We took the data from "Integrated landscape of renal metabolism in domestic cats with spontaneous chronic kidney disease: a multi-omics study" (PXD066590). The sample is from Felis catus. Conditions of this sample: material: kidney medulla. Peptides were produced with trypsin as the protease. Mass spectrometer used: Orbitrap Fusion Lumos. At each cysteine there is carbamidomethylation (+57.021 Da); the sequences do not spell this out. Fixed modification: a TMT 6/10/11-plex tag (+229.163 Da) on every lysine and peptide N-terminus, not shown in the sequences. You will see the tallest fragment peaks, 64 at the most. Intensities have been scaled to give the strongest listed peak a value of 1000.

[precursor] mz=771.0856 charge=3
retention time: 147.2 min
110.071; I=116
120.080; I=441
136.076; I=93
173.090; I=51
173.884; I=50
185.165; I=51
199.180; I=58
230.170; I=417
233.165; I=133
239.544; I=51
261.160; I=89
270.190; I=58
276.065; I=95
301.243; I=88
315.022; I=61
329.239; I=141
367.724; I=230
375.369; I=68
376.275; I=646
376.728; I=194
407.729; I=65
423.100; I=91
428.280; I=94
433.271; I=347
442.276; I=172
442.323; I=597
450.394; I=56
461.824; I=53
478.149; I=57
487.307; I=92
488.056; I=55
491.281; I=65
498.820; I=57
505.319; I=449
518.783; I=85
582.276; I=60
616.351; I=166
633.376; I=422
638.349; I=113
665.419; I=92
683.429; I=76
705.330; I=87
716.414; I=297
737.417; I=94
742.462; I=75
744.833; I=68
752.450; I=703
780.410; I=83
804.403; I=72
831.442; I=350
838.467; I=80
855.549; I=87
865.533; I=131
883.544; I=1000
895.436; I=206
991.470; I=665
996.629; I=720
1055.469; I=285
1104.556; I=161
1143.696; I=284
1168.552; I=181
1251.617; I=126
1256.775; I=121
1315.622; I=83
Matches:
1. VLPGSSILFLCDM(ox)QEK 0.99
Modifications: oxidation on M13
Elemental formula: C97[13C]8H173N21[15N]2O30S2
Intensity explained: 77%
Cleavages seen: 12 of 15
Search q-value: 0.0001
Measured neutral mass: 2310.235 Da
Order taken from the database: P3-S5, S6-I7
Peak labels: y1 376.275 | y2 505.319 | y3 633.376 | y4 780.410 | y5 895.436 | y6 1055.469 | y7 1168.552 | y8 1315.622 | b1 329.239 | b2 442.323 | b5 683.429 | b7 883.544 | b8 996.629 | b9 1143.696 | b10 1256.775 | y2-H2O 487.307 | y3-NH3 616.351 | y4-CH4SO 716.414 | y5-CH4SO 831.442 | y6-CH4SO 991.470 | y7-CH4SO 1104.556 | y8-CH4SO 1251.617 | b5-H2O 665.419 | b6-H2O 752.450 | b7-H2O 865.533 | a1 301.243 | a7 855.549 | internal LF-CO 233.165 | internal LF 261.160 | internal CD 276.065 | internal CDM(ox) 423.100 | imm F 120.080 | tag ion 230.170